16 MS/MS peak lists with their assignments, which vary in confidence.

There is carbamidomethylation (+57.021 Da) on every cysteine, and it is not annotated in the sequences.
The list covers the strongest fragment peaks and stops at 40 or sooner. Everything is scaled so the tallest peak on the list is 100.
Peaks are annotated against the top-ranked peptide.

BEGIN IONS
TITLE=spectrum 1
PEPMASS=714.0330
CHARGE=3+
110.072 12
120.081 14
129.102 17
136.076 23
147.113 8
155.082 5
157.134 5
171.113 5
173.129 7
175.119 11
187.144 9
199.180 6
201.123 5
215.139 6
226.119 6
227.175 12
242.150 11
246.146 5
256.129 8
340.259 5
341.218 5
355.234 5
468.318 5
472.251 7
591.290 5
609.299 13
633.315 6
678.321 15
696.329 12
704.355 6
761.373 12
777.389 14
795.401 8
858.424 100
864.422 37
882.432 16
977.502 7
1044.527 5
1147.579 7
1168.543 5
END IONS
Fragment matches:
110.072  H immonium
155.082  int PG
171.113  int GI
173.129  int IS-CO
175.119  y1
187.144  int TI-CO
201.123  int IS
215.139  int TI
226.119  int PGA
242.150  int AGI
591.290  b6-H2O
609.299  b6
633.315  y6
678.321  b7-H2O
696.329  b7
704.355  y7
761.373  y8
777.389  b8-H2O
795.401  b8
858.424  y9
864.422  b9-H2O
882.432  b9
977.502  b10-H2O
1044.527  y11
Call: HAADTISVSLTSVPGAGIGCAR
How sure: confident, 99%
Also possible: n/a
Chemical formula: C89H150N28O31S
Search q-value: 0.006

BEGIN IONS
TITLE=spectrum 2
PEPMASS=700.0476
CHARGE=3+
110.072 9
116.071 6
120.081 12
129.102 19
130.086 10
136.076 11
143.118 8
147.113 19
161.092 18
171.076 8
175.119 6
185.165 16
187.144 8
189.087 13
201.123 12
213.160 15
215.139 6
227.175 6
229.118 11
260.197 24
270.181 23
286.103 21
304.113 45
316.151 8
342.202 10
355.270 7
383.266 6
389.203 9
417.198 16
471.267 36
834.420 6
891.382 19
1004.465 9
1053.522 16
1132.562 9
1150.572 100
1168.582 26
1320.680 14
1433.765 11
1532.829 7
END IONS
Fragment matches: no assignments
Call: no confident match

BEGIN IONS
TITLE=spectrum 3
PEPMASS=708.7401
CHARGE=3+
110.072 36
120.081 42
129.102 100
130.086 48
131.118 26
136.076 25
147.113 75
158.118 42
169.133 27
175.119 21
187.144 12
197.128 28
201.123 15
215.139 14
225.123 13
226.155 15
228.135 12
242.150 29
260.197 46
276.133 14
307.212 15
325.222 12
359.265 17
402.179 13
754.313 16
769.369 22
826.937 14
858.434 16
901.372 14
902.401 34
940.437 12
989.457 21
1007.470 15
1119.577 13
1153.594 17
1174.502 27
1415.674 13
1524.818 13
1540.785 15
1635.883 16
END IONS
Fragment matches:
120.081  F immonium
129.102  y1-H2O
130.086  y1-NH3
147.113  y1
226.155  b2
228.135  b4-NH3^2+
260.197  y2
307.212  b3-H2O
325.222  b3
359.265  y3
826.937  b15^2+
1153.594  b11
Call: KPVFQLGPNGDKEEIIVLK
How sure: probable, 90%
Also possible: n/a
Chemical formula: C98H162N24O28
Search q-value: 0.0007

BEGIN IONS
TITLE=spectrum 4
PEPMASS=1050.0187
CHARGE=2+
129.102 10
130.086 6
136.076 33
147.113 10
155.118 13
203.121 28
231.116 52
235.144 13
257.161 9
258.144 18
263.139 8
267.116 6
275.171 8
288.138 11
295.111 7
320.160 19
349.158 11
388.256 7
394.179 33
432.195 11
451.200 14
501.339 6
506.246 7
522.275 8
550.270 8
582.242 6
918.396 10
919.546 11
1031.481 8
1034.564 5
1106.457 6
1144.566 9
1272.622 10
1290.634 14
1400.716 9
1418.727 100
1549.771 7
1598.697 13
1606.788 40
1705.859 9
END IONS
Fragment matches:
129.102  y1-H2O
130.086  y1-NH3
136.076  Y immonium
147.113  y1
203.121  a2
231.116  b2
235.144  int YV-CO
257.161  y2-H2O
258.144  y2-NH3
263.139  int YV
267.116  int MY-CO
275.171  y2
288.138  int VGM
295.111  int MY
320.160  int YVG
388.256  y3
394.179  b3
451.200  int MYVG
501.339  y4
522.275  a5
550.270  b5
1034.564  y8
1400.716  y12-H2O
1418.727  y12
1549.771  y13
1598.697  b14
1606.788  y14
1705.859  y15
Call: VMYVGMPASEDRFDILQK
How sure: confident, 99%
Also possible: n/a
Chemical formula: C93H147N23O28S2
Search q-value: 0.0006

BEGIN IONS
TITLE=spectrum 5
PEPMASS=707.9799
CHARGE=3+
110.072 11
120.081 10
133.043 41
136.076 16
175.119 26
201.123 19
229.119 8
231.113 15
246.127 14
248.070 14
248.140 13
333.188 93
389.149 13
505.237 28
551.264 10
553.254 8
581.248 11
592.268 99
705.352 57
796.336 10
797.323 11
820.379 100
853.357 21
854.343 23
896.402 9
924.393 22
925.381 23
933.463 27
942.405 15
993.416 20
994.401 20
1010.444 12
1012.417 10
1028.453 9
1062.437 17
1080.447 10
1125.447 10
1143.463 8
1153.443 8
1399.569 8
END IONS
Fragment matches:
110.072  H immonium
120.081  F immonium
133.043  C(cam) immonium
175.119  y1
201.123  int IS
229.119  int ID
248.070  int SC
248.140  a2
333.188  y3
389.149  int CID
505.237  y5
581.248  b5-NH3
592.268  y6
705.352  y7
796.336  b7-H2O
797.323  b7-NH3
820.379  y8
853.357  b8-H2O
854.343  b8-NH3
924.393  b9-H2O
925.381  b9-NH3
933.463  y9
942.405  b9
1012.417  b10-NH3
1399.569  b13-H2O
Call: QFQGHTDGASCIDISGDGTR
How sure: probable, 90%
Also possible: n/a
Chemical formula: C85H132N28O34S
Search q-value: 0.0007

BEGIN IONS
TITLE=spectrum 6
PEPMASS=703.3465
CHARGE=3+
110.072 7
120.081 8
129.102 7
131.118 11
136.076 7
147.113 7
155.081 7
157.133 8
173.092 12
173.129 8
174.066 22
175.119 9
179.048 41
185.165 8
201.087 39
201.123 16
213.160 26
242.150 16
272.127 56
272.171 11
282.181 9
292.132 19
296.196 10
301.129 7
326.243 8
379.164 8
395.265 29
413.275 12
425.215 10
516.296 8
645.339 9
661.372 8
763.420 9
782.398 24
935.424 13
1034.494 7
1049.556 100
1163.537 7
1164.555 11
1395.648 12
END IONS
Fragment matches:
110.072  H immonium
155.081  int PG
173.092  a2
173.129  int SL-CO
175.119  y1
201.087  b2
201.123  int SL
242.150  int LQ
272.127  b3
272.171  y2
516.296  y4
645.339  y5
782.398  y6
1049.556  y9
1395.648  y12
Call: AEALQSLACDPGLHEMLPR
How sure: confident, 99%
Also possible: n/a
Chemical formula: C89H146N26O29S2
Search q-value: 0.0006

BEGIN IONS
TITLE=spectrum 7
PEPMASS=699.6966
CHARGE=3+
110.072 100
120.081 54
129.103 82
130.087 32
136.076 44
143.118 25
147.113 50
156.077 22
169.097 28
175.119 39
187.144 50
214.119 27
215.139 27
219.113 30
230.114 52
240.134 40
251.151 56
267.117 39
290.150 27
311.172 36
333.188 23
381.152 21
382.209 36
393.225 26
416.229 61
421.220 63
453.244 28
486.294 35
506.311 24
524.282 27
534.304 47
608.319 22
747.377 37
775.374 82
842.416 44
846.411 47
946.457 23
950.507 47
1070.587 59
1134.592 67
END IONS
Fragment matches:
110.072  H immonium
129.103  y1-H2O
130.087  y1-NH3
147.113  y1
230.114  a2
381.152  int DGHA
608.319  y11-H2O^2+
775.374  b7-H2O
846.411  b8-H2O
946.457  b9-NH3
950.507  y8
1134.592  y10
Call: QELLDGHAVPSPDHINNLK
How sure: possible, 60%
Also possible: n/a

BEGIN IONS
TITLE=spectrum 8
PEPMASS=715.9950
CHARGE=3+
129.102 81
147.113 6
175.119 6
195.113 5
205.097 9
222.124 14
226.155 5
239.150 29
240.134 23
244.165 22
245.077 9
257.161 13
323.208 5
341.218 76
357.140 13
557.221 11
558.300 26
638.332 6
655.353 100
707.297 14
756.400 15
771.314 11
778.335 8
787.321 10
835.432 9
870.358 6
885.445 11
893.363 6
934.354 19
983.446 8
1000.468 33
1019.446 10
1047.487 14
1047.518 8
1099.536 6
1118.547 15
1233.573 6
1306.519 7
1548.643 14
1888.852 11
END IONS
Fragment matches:
175.119  y1
222.124  y4-H2O^2+
558.300  y5
638.332  y6-NH3
655.353  y6
756.400  y7
787.321  b9
870.358  b10-CH4SO
885.445  y8
934.354  b10
983.446  y9-NH3
1000.468  y9
1099.536  y10
Call: AKDEGGGGDM[+15.9949]LVDETPPQASR
How sure: probable, 90%
Also possible: n/a
Chemical formula: C86H140N26O36S
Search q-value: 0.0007

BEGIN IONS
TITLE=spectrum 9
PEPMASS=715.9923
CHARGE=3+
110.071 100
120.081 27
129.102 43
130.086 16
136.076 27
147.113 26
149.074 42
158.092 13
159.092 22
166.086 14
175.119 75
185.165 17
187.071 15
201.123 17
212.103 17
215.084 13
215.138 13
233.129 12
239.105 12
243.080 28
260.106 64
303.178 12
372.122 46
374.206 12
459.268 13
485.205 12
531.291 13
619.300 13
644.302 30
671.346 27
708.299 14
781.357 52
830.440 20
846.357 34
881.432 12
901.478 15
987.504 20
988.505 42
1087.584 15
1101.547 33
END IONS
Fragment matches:
110.071  H immonium
158.092  y1-NH3
159.092  W immonium
175.119  y1
243.080  b2-NH3
260.106  b2
619.300  y5
987.504  y9
1101.547  y10
Call: MQLWSDM[+15.9949]HNGTIPNCVAR
How sure: probable, 90%
Also possible: n/a
Chemical formula: C89H140N28O28S3
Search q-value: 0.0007

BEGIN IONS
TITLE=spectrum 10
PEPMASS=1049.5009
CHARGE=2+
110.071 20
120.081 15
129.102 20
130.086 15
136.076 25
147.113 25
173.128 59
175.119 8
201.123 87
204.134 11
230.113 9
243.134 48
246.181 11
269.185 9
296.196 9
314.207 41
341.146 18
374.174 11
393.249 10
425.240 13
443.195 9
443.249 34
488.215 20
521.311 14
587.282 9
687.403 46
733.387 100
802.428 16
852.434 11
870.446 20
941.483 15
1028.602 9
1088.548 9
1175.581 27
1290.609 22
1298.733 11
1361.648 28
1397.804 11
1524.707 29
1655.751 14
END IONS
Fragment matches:
110.071  H immonium
120.081  F immonium
129.102  y1-H2O
130.086  y1-NH3
136.076  Y immonium
147.113  y1
173.128  a2
201.123  b2
243.134  int LE
246.181  y2
296.196  b3-H2O
314.207  b3
341.146  int PDQ
374.174  int LEM
393.249  y3
425.240  b4-H2O
443.249  b4
488.215  int PDQF
521.311  y4
587.282  int PDQFV
733.387  y6
852.434  y7-H2O
870.446  y7
941.483  y8
1088.548  y9
1175.581  y10
1290.609  y11
1361.648  y12
1524.707  y13
1655.751  y14
Call: SLLEMYADSFAHPDQFVK
How sure: confident, 99%
Also possible: n/a
Chemical formula: C96H140N22O29S
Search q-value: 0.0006

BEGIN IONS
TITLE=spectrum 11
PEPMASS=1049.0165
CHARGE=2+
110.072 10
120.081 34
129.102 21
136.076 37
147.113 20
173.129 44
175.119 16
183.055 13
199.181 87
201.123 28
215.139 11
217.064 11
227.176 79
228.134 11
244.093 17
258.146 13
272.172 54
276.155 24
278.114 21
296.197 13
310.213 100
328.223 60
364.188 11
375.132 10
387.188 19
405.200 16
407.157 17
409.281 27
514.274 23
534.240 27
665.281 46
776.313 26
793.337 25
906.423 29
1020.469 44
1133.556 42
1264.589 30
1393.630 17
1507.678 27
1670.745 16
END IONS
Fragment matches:
129.102  y1-H2O
136.076  Y immonium
147.113  y1
173.129  int TV-CO
199.181  a2
201.123  int TV
215.139  int IT
227.176  b2
228.134  int LN
244.093  int NE
258.146  y2-H2O
276.155  y2
278.114  int YN
310.213  b3-H2O
328.223  b3
364.188  int TVY
375.132  int NEM
387.188  y3-H2O
405.200  y3
407.157  int YNE
409.281  b4-H2O
534.240  y4
665.281  y5
776.313  y6-NH3
793.337  y6
906.423  y7
1020.469  y8
1133.556  y9
1264.589  y10
1393.630  y11
1507.678  y12
1670.745  y13
Call: LITVYNEMLNLQMEEEK
How sure: confident, 99%
Also possible: n/a
Chemical formula: C91H149N21O31S2
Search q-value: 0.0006

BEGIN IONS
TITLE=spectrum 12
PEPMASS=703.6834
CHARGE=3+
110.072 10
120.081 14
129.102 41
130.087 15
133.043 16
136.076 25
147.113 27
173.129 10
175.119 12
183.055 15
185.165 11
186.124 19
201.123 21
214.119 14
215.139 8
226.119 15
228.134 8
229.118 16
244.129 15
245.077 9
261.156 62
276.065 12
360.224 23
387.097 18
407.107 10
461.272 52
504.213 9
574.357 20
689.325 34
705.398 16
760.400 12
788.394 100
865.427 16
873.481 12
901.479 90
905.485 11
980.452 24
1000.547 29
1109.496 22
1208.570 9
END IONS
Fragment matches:
129.102  y1-H2O
130.087  y1-NH3
133.043  C(cam) immonium
136.076  Y immonium
147.113  y1
173.129  int TV-CO
186.124  b2
201.123  int TV
214.119  int VN
215.139  int LT
229.118  int EV
244.129  y2-NH3
245.077  int ED
261.156  y2
276.065  int DC
360.224  y3
407.107  int DCM
461.272  y4
504.213  int PNYE
574.357  y5
689.325  b6
705.398  y6
760.400  a7
788.394  b7
865.427  y7
873.481  a8
901.479  b8
980.452  y8
1000.547  b9
1109.496  y9
1208.570  y10
Call: KGPNYEVIVEDCMLTVNK
How sure: confident, 99%
Also possible: n/a
Chemical formula: C91H149N23O30S2
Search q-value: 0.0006

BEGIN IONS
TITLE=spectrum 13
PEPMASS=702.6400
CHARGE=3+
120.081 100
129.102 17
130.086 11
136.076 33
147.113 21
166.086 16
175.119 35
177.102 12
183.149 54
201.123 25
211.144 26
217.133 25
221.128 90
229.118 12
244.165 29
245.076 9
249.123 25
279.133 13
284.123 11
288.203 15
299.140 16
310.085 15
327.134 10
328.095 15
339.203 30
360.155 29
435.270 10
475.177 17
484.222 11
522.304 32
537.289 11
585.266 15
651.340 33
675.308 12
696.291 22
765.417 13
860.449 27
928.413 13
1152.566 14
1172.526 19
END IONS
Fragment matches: no assignments
Call: no reliable match

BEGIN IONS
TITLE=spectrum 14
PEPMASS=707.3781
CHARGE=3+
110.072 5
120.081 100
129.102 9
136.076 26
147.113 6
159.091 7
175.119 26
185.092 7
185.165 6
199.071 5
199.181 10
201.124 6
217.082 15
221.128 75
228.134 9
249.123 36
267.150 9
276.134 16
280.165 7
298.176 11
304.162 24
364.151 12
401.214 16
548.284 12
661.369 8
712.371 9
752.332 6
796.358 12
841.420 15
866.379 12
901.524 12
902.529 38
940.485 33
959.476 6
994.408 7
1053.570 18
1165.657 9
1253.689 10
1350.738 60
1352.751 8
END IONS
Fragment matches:
110.072  H immonium
120.081  F immonium
175.119  y1
185.092  int PS
201.124  int SL
221.128  a2
228.134  int VGA
249.123  b2
276.134  int GAF
280.165  int PSL-H2O
298.176  int PSL
304.162  int FVG
712.371  y6
841.420  y7
940.485  y8
1053.570  y9
1253.689  y11
1350.738  y12
Call: TFVGAFFPSLIVEEHLASR
How sure: probable, 90%
Also possible: n/a
Chemical formula: C100H150N24O27
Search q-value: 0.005

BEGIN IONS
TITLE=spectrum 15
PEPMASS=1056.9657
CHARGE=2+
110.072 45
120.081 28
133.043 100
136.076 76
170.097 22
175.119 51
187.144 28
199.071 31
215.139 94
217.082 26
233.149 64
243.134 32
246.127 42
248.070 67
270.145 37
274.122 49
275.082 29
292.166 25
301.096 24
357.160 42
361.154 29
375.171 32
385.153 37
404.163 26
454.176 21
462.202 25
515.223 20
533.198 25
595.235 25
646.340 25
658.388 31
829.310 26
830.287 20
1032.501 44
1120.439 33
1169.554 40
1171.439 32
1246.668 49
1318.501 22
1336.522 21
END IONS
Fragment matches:
133.043  C(cam) immonium
215.139  a2
233.149  y2
243.134  b2
361.154  int CLS
375.171  a3
385.153  b3-H2O
462.202  int SCLT
646.340  y6-H2O
829.310  b7-H2O
830.287  b7-NH3
1120.439  b9
1318.501  b11-H2O
1336.522  b11
Call: ELCNSNECLSELASCLTL
How sure: possible, 60%
Also possible: n/a

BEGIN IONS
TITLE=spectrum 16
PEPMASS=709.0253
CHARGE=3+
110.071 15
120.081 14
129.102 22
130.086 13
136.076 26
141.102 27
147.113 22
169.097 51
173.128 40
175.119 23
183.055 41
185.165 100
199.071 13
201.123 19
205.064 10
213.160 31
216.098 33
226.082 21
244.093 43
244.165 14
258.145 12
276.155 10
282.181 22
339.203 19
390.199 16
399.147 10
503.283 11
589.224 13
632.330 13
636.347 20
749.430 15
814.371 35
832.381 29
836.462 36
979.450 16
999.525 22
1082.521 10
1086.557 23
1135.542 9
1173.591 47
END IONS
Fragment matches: no assignments
Call: none found

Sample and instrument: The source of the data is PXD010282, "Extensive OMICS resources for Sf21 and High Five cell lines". Organisms in this study: Spodoptera frugiperda and Trichoplusia ni. The protein sample was treated with trypsin for digestion. Note that fragments of known charge are reported as if singly charged.